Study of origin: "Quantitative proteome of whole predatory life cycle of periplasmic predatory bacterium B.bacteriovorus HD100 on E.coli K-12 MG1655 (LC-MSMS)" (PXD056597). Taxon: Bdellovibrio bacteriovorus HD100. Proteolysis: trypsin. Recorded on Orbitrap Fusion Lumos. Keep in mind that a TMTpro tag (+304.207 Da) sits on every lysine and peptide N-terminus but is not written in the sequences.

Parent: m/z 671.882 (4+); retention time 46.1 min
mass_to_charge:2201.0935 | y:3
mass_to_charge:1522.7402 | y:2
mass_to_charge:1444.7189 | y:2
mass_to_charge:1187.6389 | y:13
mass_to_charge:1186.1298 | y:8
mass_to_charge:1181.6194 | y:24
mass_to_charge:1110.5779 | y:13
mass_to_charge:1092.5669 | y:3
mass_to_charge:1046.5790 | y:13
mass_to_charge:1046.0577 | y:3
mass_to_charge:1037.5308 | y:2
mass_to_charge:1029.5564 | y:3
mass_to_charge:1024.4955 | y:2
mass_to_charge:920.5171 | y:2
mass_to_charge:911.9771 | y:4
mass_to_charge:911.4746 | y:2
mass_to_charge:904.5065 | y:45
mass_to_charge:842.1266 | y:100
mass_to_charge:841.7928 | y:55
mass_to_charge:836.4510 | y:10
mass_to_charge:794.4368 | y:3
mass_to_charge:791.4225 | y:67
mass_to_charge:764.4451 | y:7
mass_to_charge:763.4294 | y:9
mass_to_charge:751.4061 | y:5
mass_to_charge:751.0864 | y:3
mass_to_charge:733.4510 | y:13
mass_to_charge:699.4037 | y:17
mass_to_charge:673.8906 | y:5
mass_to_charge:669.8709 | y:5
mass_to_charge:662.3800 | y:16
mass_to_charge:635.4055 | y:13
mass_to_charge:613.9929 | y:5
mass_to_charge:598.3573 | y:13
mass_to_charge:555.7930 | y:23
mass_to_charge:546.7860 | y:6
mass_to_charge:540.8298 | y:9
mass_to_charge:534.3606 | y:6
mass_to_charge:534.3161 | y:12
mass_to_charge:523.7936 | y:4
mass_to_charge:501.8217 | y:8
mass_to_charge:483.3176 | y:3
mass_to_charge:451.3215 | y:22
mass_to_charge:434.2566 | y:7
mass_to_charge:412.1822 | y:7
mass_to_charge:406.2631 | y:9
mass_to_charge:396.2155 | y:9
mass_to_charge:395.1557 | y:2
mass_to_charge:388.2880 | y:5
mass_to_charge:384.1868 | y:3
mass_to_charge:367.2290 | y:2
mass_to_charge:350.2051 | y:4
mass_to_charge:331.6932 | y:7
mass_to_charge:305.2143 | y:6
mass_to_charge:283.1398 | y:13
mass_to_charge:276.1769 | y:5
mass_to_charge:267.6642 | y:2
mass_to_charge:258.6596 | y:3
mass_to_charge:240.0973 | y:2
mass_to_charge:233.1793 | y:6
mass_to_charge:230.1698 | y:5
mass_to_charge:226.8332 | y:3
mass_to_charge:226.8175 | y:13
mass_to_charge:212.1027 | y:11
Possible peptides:
1. EVKDEETQDRLPANK (confidence 0.90)
Modifications: only the fixed ones
Chemical formula: C97[13C]21H197N25[15N]6O38
Calculated monoisotopic mass: 2683.4962 Da
Explained intensity: 14%
Bonds covered: 7 of 14
Protein: ABC-type multidrug transport system substrate-binding protein (Bd1770, Q6MM72)
Residues: 303-317
Taxon: Bdellovibrio bacteriovorus
Stretches of unproven order: V2-K3, T7-D9, R10-L11, P12-N14
Peak labels: 451.32 is y1; 733.45 is y4; 540.83 is b4++; 406.26 is a1; 501.82 is y6++; 434.26 is b1; 305.21 is whole tag; 669.87 is b6++; 673.89 is y9++; 911.98 is b10-NH3++ iso1; 751.09 is y14+++; 483.32 is b3++; 367.23 is y4++; 911.47 is b10-NH3++
Likely also present: TQQEIPNAETM[+15.9949]K (3+), giving 534.32 is b2; 598.36 is y2; 662.38 is b3; 699.40 is y3; 791.42 is b4; 904.51 is b5; 1110.58 is y7